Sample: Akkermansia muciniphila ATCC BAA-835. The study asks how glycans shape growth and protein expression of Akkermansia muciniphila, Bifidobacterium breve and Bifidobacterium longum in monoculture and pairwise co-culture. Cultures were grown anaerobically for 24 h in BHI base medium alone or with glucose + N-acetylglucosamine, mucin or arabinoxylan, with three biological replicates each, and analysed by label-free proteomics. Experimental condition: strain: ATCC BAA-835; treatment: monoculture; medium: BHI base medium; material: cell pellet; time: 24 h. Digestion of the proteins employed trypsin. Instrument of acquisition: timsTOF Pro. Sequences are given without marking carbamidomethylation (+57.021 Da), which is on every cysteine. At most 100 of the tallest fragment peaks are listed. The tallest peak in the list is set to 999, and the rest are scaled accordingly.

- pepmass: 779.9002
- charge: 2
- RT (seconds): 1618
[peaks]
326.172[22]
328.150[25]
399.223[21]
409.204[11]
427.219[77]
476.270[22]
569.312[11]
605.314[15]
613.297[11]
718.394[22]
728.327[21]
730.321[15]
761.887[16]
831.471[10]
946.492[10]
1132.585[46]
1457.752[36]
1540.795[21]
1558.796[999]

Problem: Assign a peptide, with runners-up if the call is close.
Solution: {"TPEVWDILEEVTK": "very high"}

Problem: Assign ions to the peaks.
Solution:
- 1558.796: prec
- 427.219: b4
- 1132.585: y9
- 1457.752: y12
- 328.150: b3
- 476.270: y4
- 326.172: internal PEV
- 718.394: y6
- 728.327: b6
- 399.223: a4
- 605.314: y5
- 613.297: b5
- 409.204: b4-H2O
- 831.471: y7

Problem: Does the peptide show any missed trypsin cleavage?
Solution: Zero missed sites.

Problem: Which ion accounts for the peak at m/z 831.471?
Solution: m/z 831.471 = y7; the last 7 residues (ILEEVTK), charge 1+.

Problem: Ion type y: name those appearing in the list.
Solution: y4, y5, y6, y7, y9 and y12.